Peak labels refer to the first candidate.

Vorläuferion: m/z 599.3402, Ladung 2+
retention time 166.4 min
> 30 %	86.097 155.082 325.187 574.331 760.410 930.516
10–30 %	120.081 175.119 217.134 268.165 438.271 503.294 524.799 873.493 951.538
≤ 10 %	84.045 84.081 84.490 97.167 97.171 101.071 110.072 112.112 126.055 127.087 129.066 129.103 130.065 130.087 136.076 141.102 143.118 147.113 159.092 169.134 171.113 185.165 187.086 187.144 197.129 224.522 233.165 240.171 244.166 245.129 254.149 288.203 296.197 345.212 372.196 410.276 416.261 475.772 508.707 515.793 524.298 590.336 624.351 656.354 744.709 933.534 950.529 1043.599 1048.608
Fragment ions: y(1) = 175.119 | y(2) = 288.203 | y(3) = 416.261 | y(4) = 503.294 | y(5) = 574.331 | y(6) = 760.410 | y(7) = 873.493 | y(8) = 930.516 | y(9) = 1043.599 | b(2) = 155.082 | b(3) = 268.165 | b(4) = 325.187 | b(5) = 438.271 | b(6) = 624.351 | y(6)-NH3^2+ = 372.196 | a(2) = 127.087 | a(3) = 240.171 | a(5) = 410.276 | p-H2O^2+ = 590.336 | int. GL-CO = 143.118 | int. GL = 171.113 | imm Q-NH3 = 84.045 | imm L/I = 86.097 | imm Q = 101.071 | imm W = 159.092
Sequence: [Delta:H(2)C(2)]-AGLGLWASQIR [0.90]
Monoisotopic mass: 1196.6666 Da; Error: -0.6 ppm; Backbone bonds with an ion: 9 of 10; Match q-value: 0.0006; Source protein: Splicing factor 3B subunit 3 (Sf3b3, Q9W0M7); Position in protein: 866-876; Protein's organism: Drosophila melanogaster

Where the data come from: The sample under study is from Drosophila melanogaster. Experimental condition: strain: S2R+; material: cells; genotype: control knockdown (lacZ dsRNA). Protease for the digest: trypsin. Tandem mass spectra were obtained on Q Exactive Plus by means of HCD fragmentation.